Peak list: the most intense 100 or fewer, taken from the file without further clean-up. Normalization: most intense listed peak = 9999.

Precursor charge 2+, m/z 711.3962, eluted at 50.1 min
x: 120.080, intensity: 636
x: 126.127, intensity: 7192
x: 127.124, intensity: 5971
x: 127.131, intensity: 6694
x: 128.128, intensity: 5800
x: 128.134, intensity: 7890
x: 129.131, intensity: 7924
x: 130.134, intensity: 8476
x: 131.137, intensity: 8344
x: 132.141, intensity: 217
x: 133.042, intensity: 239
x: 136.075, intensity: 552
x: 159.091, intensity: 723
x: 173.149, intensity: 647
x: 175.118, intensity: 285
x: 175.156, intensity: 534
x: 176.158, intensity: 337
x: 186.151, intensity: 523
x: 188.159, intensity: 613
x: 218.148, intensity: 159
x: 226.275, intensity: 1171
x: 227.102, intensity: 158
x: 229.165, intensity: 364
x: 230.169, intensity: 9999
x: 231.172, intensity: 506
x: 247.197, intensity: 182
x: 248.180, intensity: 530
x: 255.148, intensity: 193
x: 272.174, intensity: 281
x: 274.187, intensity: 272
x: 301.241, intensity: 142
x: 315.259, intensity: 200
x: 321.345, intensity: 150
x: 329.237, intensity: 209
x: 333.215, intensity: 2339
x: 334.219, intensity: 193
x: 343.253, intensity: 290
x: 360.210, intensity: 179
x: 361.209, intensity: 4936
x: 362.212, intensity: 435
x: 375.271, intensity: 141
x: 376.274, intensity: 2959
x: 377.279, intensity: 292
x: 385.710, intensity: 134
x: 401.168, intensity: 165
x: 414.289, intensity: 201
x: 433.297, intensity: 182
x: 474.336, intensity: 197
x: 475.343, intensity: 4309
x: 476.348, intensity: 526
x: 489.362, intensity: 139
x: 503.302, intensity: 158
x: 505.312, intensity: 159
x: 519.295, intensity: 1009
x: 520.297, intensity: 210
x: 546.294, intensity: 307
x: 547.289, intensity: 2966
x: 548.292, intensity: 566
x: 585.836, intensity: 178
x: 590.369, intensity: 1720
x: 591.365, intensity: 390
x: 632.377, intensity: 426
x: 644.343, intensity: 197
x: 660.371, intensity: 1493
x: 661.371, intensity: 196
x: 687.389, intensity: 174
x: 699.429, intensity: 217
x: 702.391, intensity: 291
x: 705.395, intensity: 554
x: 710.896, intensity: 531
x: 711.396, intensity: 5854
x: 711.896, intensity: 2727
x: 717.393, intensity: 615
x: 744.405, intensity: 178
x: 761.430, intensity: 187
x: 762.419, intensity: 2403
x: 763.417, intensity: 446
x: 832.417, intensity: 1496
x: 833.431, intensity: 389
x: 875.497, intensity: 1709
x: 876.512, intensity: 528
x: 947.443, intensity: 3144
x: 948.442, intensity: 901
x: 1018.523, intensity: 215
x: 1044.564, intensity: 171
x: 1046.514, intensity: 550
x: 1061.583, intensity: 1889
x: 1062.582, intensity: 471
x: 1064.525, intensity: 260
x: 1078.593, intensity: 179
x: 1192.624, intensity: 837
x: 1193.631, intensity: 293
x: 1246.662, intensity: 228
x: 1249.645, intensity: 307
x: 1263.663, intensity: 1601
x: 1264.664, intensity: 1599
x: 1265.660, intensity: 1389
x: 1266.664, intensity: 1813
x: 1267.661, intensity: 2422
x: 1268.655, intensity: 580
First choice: (tmt)-MWLGDDVK(tmt) (confident, 99%)
Mods: a TMT 6/10/11-plex tag on the N-terminus and a TMT 6/10/11-plex tag on K8; Formula: C59[13C]8H106N12[15N]2O17S; Calculated mass: 1420.7790 Da; Error: -0.8 ppm; Share of listed intensity explained: 83%; Backbone bonds with an ion: 7 of 7; Neutral mass: 1420.778 Da
Assigned peaks: tag ion at 230.17, reporter at 130.13, reporter at 131.14, reporter at 129.13, reporter at 128.13, reporter at 126.13, reporter at 127.13, reporter at 127.12, precursor++ at 711.40, reporter at 128.13, b1 at 361.21, y2 at 475.34, b6 at 947.44, b2 at 547.29, y1 at 376.27, precursor++ isotope at 711.90, y5 at 762.42, a1 at 333.22, y7 at 1061.58, y3 at 590.37, y6 at 875.50, b5 at 832.42, b3 at 660.37, a2 at 519.30, b6 isotope at 948.44, immonium W at 159.09, b4 at 717.39, b2 isotope at 548.29, y4 at 705.40, b7 at 1046.51, y2 isotope at 476.35, tag ion isotope at 231.17, y7 isotope at 1062.58, y5 isotope at 763.42, b1 isotope at 362.21, a3 at 632.38, y1 isotope at 377.28, precursor-H2O++ at 702.39, reporter isotope at 132.14, a7 at 1018.52, a2 isotope at 520.30, b3 isotope at 661.37, a1 isotope at 334.22, y5-H2O at 744.41, y4-H2O at 687.39, internal LGDD at 401.17

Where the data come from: organism=Homo sapiens. The sample: strain: SaOS-2; material: osteosarcoma cells; tmt mix: MST4 overexpression and empty vector control, three replicates each. Enzymatic digestion was performed using trypsin. These are HCD spectra acquired on Orbitrap Fusion.